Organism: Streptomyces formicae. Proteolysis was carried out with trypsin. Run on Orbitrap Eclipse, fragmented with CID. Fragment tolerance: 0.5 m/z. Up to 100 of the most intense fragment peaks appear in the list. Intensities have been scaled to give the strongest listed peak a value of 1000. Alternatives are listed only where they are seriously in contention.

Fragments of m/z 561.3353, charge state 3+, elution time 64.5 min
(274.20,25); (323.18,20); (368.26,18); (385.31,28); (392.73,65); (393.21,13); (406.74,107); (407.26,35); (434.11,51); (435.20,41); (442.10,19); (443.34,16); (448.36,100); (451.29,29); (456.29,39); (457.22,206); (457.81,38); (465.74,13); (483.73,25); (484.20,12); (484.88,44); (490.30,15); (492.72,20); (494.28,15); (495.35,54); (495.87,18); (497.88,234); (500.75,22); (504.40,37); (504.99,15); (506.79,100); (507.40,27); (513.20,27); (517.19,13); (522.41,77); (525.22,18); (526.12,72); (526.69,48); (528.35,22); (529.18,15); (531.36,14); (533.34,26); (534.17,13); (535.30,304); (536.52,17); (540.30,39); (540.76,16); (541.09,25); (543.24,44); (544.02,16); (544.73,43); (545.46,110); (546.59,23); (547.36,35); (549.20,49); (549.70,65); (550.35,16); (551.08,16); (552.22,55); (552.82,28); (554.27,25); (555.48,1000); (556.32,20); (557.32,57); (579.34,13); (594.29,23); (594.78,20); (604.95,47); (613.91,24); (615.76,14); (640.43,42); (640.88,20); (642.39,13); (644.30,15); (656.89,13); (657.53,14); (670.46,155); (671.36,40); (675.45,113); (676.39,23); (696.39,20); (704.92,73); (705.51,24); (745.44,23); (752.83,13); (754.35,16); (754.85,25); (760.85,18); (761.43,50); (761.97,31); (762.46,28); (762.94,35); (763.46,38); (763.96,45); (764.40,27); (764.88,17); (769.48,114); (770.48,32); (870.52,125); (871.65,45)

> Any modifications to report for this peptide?
Yes. Modification(s): a TMTpro tag on the N-terminus.

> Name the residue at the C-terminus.
The residue is arginine (R).

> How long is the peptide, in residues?
Residue count: 12.

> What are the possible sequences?
(tmtpro)-EQLHTVITAPLR (near certain)

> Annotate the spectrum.
406.74	b4^2
448.36	b5-18^2
456.29	y4
457.22	b5^2
497.88	b6-18^2
506.79	b6^2
555.48	precursor-18^3
557.32	y5
670.46	y6
671.36	y6+i
675.45	b3
676.39	b3+i
769.48	y7
770.48	y7+i
870.52	y8
871.65	y8+i

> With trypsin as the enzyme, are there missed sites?
Missed sites: 0.

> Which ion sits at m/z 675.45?
That peak, m/z 675.45, is b3: the first 3 residues (EQL), charge 1+.

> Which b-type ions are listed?
b3, b4, b5 and b6.

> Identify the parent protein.
Novel STAND NTPase 1 domain-containing protein (KY5_6430, A0A291QIR0), residues 437 to 448.